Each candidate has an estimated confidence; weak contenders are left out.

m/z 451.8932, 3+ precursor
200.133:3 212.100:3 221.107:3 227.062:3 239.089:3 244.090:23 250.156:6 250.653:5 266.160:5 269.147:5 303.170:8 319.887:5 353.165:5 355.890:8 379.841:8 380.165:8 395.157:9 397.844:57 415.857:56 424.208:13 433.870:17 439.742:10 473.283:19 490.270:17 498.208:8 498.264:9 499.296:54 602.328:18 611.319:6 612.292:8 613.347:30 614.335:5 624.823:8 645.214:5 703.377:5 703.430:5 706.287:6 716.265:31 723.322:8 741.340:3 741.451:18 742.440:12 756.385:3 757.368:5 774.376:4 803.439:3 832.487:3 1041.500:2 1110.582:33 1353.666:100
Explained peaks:
- 499.30: y4
- 250.16: y4++
- 613.35: y5
- 741.45: y6
- 490.27: y8++
- 1110.58: y9
- 244.09: b2
- 741.34: b6
- 611.32: y10-NH3++
- 227.06: b2-NH3
- 723.32: b6-H2O
- 1353.67: p
Assignment: DQMTHKNPNLR
Certainty: 0.99
Mods: none; Mass error: -3.1 ppm; Backbone bonds with an ion: 5 of 10

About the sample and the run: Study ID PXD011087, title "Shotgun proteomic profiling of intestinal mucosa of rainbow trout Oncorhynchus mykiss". In terms of species, the sample is from Oncorhynchus mykiss. Conditions of this sample: material: posterior intestinal mucosa; treatment: mock exposure (sterile tryptic soya broth); time: 3 days post exposure; extract: FASP tryptic digest. The enzyme used for digestion was trypsin. Data were collected on TripleTOF 5600.